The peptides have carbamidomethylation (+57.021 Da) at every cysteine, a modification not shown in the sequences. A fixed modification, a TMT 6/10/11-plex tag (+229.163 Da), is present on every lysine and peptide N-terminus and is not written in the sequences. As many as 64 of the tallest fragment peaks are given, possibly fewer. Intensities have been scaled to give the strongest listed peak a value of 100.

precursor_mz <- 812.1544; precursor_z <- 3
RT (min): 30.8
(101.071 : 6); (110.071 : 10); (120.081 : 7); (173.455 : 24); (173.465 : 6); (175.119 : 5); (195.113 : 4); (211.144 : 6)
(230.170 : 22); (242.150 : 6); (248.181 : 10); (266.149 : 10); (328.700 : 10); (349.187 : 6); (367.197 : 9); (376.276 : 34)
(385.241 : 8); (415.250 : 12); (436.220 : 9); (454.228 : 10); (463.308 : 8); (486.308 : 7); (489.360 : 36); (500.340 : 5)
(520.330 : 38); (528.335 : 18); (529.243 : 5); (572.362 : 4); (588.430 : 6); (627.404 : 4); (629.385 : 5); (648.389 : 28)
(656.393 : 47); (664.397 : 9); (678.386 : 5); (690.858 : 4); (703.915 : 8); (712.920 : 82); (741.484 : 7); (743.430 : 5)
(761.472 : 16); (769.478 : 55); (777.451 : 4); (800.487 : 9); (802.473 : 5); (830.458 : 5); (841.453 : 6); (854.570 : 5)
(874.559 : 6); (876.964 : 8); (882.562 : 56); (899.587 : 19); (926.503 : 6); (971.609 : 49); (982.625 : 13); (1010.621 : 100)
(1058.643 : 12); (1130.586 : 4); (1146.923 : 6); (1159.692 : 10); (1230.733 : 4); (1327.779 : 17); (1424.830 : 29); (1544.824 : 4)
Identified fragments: 376.276 = y(1); 463.308 = y(2); 520.330 = y(3); 648.389 = y(4); 761.472 = y(5); 874.559 = y(6); 971.609 = y(7); 486.308 = y(7)^2+; 1058.643 = y(8); 1159.692 = y(9); 1230.733 = y(10); 1327.779 = y(11); 664.397 = y(11)^2+; 1424.830 = y(12); 712.920 = y(12)^2+; 415.250 = b(2); 528.335 = b(3); 656.393 = b(4); 769.478 = b(5); 882.562 = b(6); 1010.621 = b(7); 703.915 = y(12)-H2O^2+; 500.340 = a(3); 741.484 = a(5); 854.570 = a(6); 982.625 = a(7); 195.113 = internal-PP; 211.144 = internal-PL; 242.150 = internal-QI; 266.149 = internal-PPA; 367.197 = internal-PPAT; 454.228 = internal-PPATS; 101.071 = imm(Q); 230.170 = cleaved tag
Sequence: GQIQLLQPPATSPLLQGSK - confident, 99%
Mods: only the fixed ones; Chemical formula: C104[13C]8H190N26[15N]2O31; Error: +2.2 ppm; Explained intensity: 75%; Bond coverage: 17 of 18; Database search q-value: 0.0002; Protein match: Spermatogenesis-associated protein 32 (SPATA32, Q96LK8); Protein positions: 336-354; Organism: Homo sapiens; Precursor neutral mass: 2433.441 Da; Order taken from the database: G1-Q2

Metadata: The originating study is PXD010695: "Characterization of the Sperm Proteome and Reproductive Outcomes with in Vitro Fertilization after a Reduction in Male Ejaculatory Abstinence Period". Sample species: Homo sapiens. Conditions of this sample: material: sperm from semen; clinical group: normal. The peptides result from digestion with trypsin. Instrument and fragmentation method: Orbitrap Fusion, HCD.